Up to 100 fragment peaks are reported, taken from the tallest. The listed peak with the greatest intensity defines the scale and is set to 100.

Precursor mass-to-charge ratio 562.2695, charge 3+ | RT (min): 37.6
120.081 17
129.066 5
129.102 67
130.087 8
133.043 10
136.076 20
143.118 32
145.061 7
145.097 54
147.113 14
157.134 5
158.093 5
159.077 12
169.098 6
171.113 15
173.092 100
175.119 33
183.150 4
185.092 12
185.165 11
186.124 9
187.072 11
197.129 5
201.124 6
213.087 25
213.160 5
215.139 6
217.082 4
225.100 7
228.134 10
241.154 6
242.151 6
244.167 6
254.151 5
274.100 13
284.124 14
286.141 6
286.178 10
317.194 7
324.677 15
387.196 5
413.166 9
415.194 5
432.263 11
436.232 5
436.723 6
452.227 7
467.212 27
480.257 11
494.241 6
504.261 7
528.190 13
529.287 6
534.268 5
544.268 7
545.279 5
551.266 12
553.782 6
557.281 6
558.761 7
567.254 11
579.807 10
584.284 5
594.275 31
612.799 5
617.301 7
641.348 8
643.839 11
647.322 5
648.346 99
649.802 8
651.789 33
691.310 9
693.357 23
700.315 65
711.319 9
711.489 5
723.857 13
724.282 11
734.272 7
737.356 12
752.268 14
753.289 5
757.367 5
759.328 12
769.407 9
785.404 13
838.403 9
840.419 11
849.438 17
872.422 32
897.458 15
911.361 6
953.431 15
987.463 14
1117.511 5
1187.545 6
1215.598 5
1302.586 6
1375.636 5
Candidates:
  TALPDAEDSHPAYAAR (confidence 0.99)
Formula: C72H109N21O26 | Theoretical neutral mass: 1683.7853 Da | Precursor mass error: +0.8 ppm | Intensity explained: 51% | Cleavages seen: 12 of 15 | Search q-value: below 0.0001 | From protein: Uncharacterized protein (Esi_0006_0120, D8LQH9) | Residues: 335-350 | Observed mass: 1683.787 Da | Residues whose order the peaks leave open: T1-A2, P11-A12
Ions assigned: 136.076 [imm. Y]; 145.097 [a2+]; 158.093 [y1-NH3+]; 159.077 [internal-DA-CO]; 169.098 [internal-PA]; 173.092 [b2+]; 175.119 [y1+]; 185.092 [internal-PD-CO]; 187.072 [internal-DA]; 213.087 [internal-PD]; 225.100 [internal-SH]; 284.124 [internal-PDA]; 286.178 [b3+]; 317.194 [y3+]; 324.677 [y6++]; 413.166 [internal-PDAE]; 436.723 [y8++]; 467.212 [y13+++]; 480.257 [y4+]; 494.241 [y9++]; 528.190 [internal-PDAED]; 534.268 [y5-NH3+]; 558.761 [y10++]; 594.275 [y11++]; 648.346 [y6+]; 651.789 [y12++]; 691.310 [y13-H2O++]; 700.315 [y13++]; 711.319 [b14-H2O++]; 785.404 [y7+]; 987.463 [y9+]; 1187.545 [y11+]

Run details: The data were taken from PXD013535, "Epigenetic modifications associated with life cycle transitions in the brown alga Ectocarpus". The biological source of the sample is Ectocarpus siliculosus. Sample details: strain: Ec32; material: histones from isolated nuclei; extract: acid-extracted histones, SDS-PAGE gel band, protease digest. Proteins were subjected to digestion with trypsin. Acquired on Q Exactive HF-X with HCD.